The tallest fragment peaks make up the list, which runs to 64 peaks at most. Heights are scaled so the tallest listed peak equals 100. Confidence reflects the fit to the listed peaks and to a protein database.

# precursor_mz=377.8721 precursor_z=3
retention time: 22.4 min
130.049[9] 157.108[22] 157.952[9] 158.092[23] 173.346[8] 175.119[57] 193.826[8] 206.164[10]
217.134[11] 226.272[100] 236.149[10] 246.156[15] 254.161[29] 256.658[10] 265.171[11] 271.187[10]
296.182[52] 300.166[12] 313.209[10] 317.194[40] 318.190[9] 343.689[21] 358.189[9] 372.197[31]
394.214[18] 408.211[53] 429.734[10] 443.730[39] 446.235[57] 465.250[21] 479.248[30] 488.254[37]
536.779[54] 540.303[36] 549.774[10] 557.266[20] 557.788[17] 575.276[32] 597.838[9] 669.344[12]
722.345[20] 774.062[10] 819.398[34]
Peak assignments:
175.119 → y1
246.156 → y2
317.194 → y3
446.235 → y4
575.276 → y5
722.345 → y6
819.398 → y7
488.254 → y8^2
313.209 → b2
157.108 → b2^2
343.689 → b5^2
408.211 → b6^2
443.730 → b7^2
479.248 → b8^2
158.092 → y1-17
300.166 → y3-17
557.266 → y5-18
296.182 → b2-17
540.303 → b4-17
669.344 → b5-17
372.197 → prec-17^3
254.161 → int. RP
ID: RRPFEEAAR
Estimated probability: 99%
PTMs: none; Calculated monoisotopic mass: 1130.5945 Da; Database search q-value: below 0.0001; Precursor neutral mass: 1130.594 Da; Order not shown by the fragments: none

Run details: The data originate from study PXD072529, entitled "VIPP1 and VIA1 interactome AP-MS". The study's record names Synechocystis sp. PCC 6803 and Chlamydomonas reinhardtii. The study identifies interaction partners of the chloroplast protein VIA1 and the thylakoid remodelling factor VIPP1, using FLAG and anti-VIPP1 co-immunoprecipitation with mass spectrometry in Chlamydomonas reinhardtii under standard and high light, in wild type and via1 backgrounds, with bead-only or untagged controls. A FLAG IP of a tagged VIA1 ortholog in Synechocystis sp. PCC 6803 tests conservation. Digitonin lysis, anti-VIPP1 (Protein A Dynabeads) or anti-FLAG M2 immunoprecipitation, SDS-PAGE, in-gel reduction, alkylation and trypsin digestion; nano-LC C18 with Orbitrap Exploris 480 FAIMS DDA or Orbitrap Astral DIA. Recorded for this sample: extract: co-immunoprecipitation eluate, in-gel trypsin digest. Protease: trypsin. MS/MS fragmentation: HCD.